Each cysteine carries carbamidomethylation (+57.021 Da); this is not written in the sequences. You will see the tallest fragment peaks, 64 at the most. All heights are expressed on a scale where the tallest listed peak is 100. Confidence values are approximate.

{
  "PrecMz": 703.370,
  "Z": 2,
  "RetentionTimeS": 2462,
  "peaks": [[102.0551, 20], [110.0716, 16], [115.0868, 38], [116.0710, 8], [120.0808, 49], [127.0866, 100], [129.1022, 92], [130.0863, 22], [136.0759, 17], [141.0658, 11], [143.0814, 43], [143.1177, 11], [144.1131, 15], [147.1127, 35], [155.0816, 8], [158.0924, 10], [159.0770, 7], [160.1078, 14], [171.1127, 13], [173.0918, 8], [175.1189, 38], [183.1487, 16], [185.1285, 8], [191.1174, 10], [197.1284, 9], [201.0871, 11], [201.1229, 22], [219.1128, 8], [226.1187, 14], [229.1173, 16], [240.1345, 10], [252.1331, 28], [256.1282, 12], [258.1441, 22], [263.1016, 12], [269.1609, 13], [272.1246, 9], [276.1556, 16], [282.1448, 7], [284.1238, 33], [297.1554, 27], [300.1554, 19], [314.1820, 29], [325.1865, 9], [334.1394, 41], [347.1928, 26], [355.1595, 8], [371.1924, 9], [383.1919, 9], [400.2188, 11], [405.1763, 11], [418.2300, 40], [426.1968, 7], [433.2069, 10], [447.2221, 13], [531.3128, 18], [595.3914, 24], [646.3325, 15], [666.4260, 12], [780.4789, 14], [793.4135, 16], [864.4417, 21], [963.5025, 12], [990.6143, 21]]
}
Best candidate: AAK(+43.01)EVAFDIAAEK 0.90
PTMs: carbamylation on K3; Elemental formula: C62H100N16O21; Neutral mass: 1404.725 Da; Order not shown by the fragments: none
Annotation: 147.11 = y1 +K; 276.16 = y2 +E; 347.19 = y3 +A; 418.23 = y4 +A; 531.31 = y5 +I; 646.33 = y6 +D; 793.41 = y7 +F; 864.44 = y8 +A; 963.50 = y9 +V; 143.08 = b2 +AA; 314.18 = b3 +K(+43.01); 129.10 = y1-H2O; 130.09 = y1-NH3; 258.14 = y2-H2O; 400.22 = y4-H2O; 297.16 = b3-NH3; 426.20 = b4-NH3; 115.09 = a2; 272.12 = AAE internal; 282.14 = EVA-H2O internal; 300.16 = EVA internal; 334.14 = AFD internal; 371.19 = DIAA internal; 433.21 = VAFD internal; 447.22 = EVAF internal; 102.06 = imm(E); 120.08 = imm(F)

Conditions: The sample was digested using trypsin. The peptide ions were fragmented by HCD.